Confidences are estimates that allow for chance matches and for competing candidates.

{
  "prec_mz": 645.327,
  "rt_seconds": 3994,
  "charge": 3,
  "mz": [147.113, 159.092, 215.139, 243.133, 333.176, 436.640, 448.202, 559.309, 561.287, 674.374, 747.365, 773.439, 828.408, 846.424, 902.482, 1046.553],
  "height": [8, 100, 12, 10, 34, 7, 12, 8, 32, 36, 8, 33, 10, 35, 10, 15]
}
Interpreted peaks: [(147.113, "y1"), (159.092, "immonium W"), (215.139, "LT internal"), (333.176, "y3"), (448.202, "y4"), (559.309, "b5"), (561.287, "y5"), (674.374, "y6"), (773.439, "y7"), (828.408, "b8-H2O"), (846.424, "b8"), (902.482, "y8")]
Shortlist:
- KLTTDASEWEVLLDGEK (confidence 99%)
Mods: none; Chemical formula: C85H136N20O31; Calculated mass: 1932.9680 Da; Bond coverage: 9 of 16; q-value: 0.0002; Protein match: UDP-N-acetylmuramate--L-alanyl-gamma-D-glutamyl-meso-2,6-diaminoheptandioate ligase (mpl, P37773); Protein's organism: Escherichia coli; Neutral mass: 1932.959 Da

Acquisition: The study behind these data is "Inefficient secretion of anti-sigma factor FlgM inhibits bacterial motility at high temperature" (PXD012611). The sample was obtained from Escherichia coli. Sample details: run type: fraction series; material: cells; pool: peptides of all growth temperatures (37°C and 42°C); extract: high pH reversed-phase peptide fraction. Protease for the digest: trypsin. Instrument of acquisition: Q Exactive.